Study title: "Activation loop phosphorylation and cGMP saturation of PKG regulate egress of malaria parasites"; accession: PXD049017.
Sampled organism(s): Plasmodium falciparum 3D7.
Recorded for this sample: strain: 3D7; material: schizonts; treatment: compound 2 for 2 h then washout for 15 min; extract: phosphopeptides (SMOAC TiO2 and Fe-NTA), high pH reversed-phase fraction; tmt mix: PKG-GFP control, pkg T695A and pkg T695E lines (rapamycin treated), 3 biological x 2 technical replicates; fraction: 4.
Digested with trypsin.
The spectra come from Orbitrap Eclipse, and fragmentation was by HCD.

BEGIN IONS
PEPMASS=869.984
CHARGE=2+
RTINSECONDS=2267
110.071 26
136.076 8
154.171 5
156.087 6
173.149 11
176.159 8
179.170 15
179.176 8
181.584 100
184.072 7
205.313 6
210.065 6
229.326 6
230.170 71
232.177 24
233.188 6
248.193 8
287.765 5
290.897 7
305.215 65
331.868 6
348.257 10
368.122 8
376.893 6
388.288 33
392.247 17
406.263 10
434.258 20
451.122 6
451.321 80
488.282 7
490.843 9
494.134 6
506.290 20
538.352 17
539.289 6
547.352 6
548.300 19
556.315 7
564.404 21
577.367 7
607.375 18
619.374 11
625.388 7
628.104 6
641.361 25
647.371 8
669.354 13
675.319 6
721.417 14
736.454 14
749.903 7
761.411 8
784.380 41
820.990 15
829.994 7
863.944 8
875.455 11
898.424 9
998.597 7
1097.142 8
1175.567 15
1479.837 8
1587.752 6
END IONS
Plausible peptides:
#1 [+304.2071]-ENVNNQGDIK[+304.2071]: confident
Modifications: a TMTpro tag on the N-terminus and a TMTpro tag on K10; Chemical formula: C61[13C]14H125N17[15N]4O25; Cleavages seen: 8 of 9; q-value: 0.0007; Protein match: Uncharacterized protein (PF3D7_1315300, Q8IEG2); Position in protein: 28-37; Observed mass: 1737.953 Da; Residues whose order the peaks leave open: G7-D8
Fragment matches:
451.321 y1
564.404 y2
736.454 y4
434.258 b1
548.300 b2
647.371 b3
761.411 b4
875.455 b5
1175.567 b8
406.263 a1
619.374 a3
305.215 tag ion